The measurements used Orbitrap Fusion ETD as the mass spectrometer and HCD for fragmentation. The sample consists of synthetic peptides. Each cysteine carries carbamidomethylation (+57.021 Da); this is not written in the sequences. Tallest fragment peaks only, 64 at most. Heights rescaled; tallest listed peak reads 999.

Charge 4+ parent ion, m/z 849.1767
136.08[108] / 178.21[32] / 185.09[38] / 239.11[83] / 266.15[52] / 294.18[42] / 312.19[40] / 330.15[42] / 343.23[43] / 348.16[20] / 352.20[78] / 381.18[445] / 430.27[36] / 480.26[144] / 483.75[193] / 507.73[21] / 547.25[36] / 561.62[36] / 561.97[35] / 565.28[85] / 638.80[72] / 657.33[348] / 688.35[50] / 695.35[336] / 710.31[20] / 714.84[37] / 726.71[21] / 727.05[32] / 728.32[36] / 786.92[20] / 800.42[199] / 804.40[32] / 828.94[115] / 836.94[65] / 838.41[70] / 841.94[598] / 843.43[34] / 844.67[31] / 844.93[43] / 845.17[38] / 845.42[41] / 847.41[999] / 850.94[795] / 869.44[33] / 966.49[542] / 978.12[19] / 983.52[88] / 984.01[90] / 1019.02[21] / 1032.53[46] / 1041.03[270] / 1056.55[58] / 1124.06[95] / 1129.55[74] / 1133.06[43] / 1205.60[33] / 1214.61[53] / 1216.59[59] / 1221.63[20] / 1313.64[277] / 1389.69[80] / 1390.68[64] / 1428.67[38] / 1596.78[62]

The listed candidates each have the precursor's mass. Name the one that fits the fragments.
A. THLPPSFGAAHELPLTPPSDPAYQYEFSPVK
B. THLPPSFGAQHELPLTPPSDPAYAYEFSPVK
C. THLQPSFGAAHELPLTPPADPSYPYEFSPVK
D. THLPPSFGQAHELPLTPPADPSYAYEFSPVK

C, sequence THLQPSFGAAHELPLTPPADPSYPYEFSPVK.

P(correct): 99%
Annotated peaks: 136.08 Y immonium; 185.09 int(PS); 239.11 b2; 266.15 int(PPA); 294.18 int(PLT-H2O); 312.19 int(PLT); 330.15 int(PSY-H2O); 343.23 y3; 348.16 int(PSY); 352.20 b3; 381.18 int(PPAD); 430.27 y4; 480.26 b4; 483.75 y8++; 565.28 y9++; 638.80 b12++; 657.33 y11++; 695.35 b13++; 714.84 y12++; 726.71 b21+++; 727.05 b21+++ isotope; 800.42 b15++; 838.41 y15-H2O++; 841.94 b16-H2O++; 844.67 precursor-H2O++++; 844.93 precursor-NH3++++; 845.17 precursor-NH3++++ isotope; 845.42 precursor-NH3++++ 2nd isotope; 847.41 y15++; 850.94 b16++; 869.44 y7; 966.49 y8; 983.52 b19++; 984.01 b19++ isotope; 1032.53 b20-NH3++; 1041.03 b20++; 1124.06 y20++; 1129.55 y9; 1133.06 b22++; 1205.60 b23-H2O++; 1214.61 b23++; 1216.59 y10; 1313.64 y11; 1389.69 b13; 1390.68 b13 isotope; 1428.67 y12; 1596.78 y14